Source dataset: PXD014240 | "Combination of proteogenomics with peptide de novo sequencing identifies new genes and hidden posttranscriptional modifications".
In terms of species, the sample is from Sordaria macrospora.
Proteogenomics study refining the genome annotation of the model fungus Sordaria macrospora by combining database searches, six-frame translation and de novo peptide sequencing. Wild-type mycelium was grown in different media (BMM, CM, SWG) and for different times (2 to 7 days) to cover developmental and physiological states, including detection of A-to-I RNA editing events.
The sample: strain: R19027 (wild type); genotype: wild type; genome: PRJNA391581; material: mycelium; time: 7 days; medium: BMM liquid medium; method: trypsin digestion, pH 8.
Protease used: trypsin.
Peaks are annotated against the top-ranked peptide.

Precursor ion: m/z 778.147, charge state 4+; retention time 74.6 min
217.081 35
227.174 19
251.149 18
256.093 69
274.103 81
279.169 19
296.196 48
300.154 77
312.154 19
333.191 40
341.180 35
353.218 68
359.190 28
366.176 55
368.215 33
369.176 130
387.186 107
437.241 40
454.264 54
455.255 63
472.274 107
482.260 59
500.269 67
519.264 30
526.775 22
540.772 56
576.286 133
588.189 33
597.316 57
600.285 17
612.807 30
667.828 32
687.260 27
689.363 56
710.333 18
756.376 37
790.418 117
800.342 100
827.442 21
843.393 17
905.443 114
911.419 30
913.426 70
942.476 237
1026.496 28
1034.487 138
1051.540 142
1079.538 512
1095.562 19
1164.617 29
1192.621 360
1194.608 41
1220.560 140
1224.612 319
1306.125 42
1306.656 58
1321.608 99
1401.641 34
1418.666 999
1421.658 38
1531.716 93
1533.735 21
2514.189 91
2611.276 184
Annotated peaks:
ion	m/z
int. ES	217.081
int. HL	251.149
int. GES-18	256.093
int. GES	274.103
b3	300.154
y3	333.191
a4	359.190
int. PPGN	366.176
b4-18	369.176
b4	387.186
a5	472.274
b5-18	482.260
b5	500.269
y4	519.264
y5	576.286
b6	597.316
int. PPGNPH	600.285
y6	689.363
y7	790.418
y8	905.443
y9	1034.487
y10	1220.560
y11	1321.608
y12-17	1401.641
y12	1418.666
Best hit: LGESLPPGNPHGVSVHLPTWEDTLGWASR
Reliability: confident
Calculated monoisotopic mass: 3108.5417 Da
Explained intensity: 47%
Cleavages seen: 14 of 28
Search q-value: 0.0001
Source protein: Cystathionine gamma-synthase (SMACR_09398, A0A8S8ZEG7)
Taxon: Sordaria macrospora
Measured neutral mass: 3108.559 Da